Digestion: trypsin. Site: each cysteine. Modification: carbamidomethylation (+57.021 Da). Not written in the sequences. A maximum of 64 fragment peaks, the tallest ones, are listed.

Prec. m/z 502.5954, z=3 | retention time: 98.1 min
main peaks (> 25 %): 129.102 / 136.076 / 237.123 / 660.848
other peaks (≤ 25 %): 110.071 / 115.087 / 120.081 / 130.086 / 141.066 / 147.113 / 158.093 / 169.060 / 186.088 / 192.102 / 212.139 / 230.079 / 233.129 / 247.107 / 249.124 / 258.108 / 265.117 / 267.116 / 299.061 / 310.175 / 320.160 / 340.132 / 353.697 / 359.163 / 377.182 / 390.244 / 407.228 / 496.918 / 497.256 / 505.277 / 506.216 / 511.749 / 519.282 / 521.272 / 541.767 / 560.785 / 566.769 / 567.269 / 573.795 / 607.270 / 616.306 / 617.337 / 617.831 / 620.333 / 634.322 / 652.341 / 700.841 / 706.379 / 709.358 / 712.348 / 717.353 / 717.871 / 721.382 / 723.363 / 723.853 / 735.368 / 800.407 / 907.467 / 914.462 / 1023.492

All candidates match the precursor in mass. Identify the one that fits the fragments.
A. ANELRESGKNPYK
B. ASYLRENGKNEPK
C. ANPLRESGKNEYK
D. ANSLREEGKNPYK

D. b and y ions matched in the spectrum: 9 for A, 2 for B, 5 for C and 11 for D.

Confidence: very high
Ions assigned: {"147.113": "y1", "310.175": "y2", "407.228": "y3", "521.272": "y4", "706.379": "y6", "353.697": "y6++", "560.785": "y9++", "617.337": "y10++", "660.848": "y11++", "717.871": "y12++", "186.088": "b2", "129.102": "y1-H2O", "130.086": "y1-NH3", "652.341": "y11-NH3++", "709.358": "y12-NH3++", "169.060": "b2-NH3", "541.767": "b10-NH3++", "158.093": "a2", "496.918": "parent-NH3+++", "136.076": "imm. Y", "497.256": "parent-NH3+++ isotope"}